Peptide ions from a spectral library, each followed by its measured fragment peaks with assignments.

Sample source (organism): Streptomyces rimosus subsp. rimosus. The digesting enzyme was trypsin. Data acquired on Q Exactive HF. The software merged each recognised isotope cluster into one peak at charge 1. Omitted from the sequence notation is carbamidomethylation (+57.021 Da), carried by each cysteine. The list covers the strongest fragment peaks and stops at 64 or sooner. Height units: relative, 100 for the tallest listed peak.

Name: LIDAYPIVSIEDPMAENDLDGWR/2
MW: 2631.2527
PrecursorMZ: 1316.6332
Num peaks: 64
183.150 10 int(PI-CO)
191.083 2
199.181 6 a2
211.145 12 int(PI)
227.176 5 b2
235.107 3 int(AY)
261.123 2 int(YP)
286.139 2 int(LDG)
300.157 7 int(IDA)
310.213 10 int(PIV)
317.224 3
342.203 17 b3
345.217 3
350.135 16 int(DAY)
379.236 5
385.246 4 a4
397.249 5 int(PIVS)
399.224 3
413.240 16 b4
418.221 35 y3
423.296 2
435.226 3
460.246 2
463.219 16 int(IDAY)
492.322 3
531.282 4
544.794 2
548.316 8
560.276 2
576.306 6 b5
583.347 2
634.320 3
646.332 12 y5
661.360 3
673.362 4 b6
754.399 6
875.399 7 y7
991.520 3
1004.436 3
1075.485 6 y9
1088.577 18
1187.629 2
1206.525 2 y10
1255.705 4
1256.688 2
1272.658 2
1286.566 3
1303.577 100 y11
1332.672 2
1418.602 17 y12
1422.708 2
1424.721 2
1529.640 3 y13-H2O
1547.645 25 y13
1549.659 2
1660.732 11 y14
1747.763 46 y15
1807.883 26
1846.834 21 y16
1959.918 5 y17
2038.961 3 y18-H2O
2056.982 28 y18
2057.950 14
2614.245 4
Match probability: 0.99

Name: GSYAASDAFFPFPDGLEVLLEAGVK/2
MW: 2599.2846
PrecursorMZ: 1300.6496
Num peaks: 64
274.102 3 int(ASD)
290.115 4 b3-H2O
308.125 4 b3
334.141 4 int(DAF)
345.142 3 int(AASD)
374.242 5 y4
375.168 2
379.162 5 b4
405.177 3
416.178 2
421.174 2 int(SDAF)
422.206 3 a5
432.191 4 b5-H2O
450.198 4 b5
481.211 5 int(DAFF)
492.212 3
503.287 4 y5
508.213 2
512.238 3 int(PDGLE)
534.231 2
552.248 3
611.302 5 int(PDGLEV)
616.235 3
616.369 6 y6
627.324 2
634.247 4 b7-H2O
705.282 7 b8-H2O
723.296 3 b8
724.401 3
729.453 7 y7
754.312 2
756.359 6
825.343 4
828.529 4 y8
834.349 3
837.483 3
852.350 8 b9-H2O
855.426 5
870.362 4 b9
957.570 4 y9
966.521 3 y18-NH3(2+)
968.514 8
999.427 4 b10-H2O
1002.499 2
1017.440 2 b10
1037.550 2
1081.599 5
1127.672 15 y11
1193.636 2
1210.641 7
1281.678 5
1289.616 3
1339.749 35 y13
1437.766 4
1486.819 8 y14
1565.852 3 y15-H2O
1583.872 100 y15
1711.856 2
1729.873 3
1730.916 4
1730.932 38 y16
1878.018 12 y17
1949.055 6 y18
2599.372 3
Match probability: 0.99

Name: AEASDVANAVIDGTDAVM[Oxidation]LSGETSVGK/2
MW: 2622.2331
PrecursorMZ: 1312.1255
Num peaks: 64
186.087 8 int(AN)
191.080 11
201.087 10 b2
204.134 17 y2
219.087 45
272.124 11 b3
303.203 7 y3
327.107 8
356.193 13 int(VANA)
373.172 8 int(ASDV)
390.236 10 y4
444.209 7
456.173 8 b5-H2O
474.186 22 b5
490.280 65
528.231 9
541.224 8
545.257 9 a6
555.241 22 b6-H2O
558.251 7
573.251 24 b6
599.271 8
626.280 7 b7-H2O
644.287 12 b7
677.352 29 y7
723.290 7
741.312 18 b8-NH3
758.334 19 b8
764.377 42 y8
812.346 29 b9-NH3
817.380 32
829.369 52 b9
857.406 8
877.465 26 y9
883.418 11
911.420 10 b10-NH3
928.444 18 b10
932.431 8
960.506 19 y10-CH4SO
1024.501 49 y10
1041.521 8 b11
1123.566 11 y11
1194.609 22 y12
1241.549 9
1284.617 14
1309.632 8 y13
1347.689 7
1403.699 15 y15-CH4SO
1411.686 10
1467.697 47 y15
1518.726 36 y16-CH4SO
1582.734 75 y16
1631.838 23
1632.806 24
1677.802 8 y17-H2O
1695.812 100 y17
1730.892 9 y18-CH4SO
1731.876 12
1788.964 34
1794.896 48 y18
1865.927 20 y19
1979.961 23 y20
2050.997 15 y21
2518.382 30
Match probability: 0.99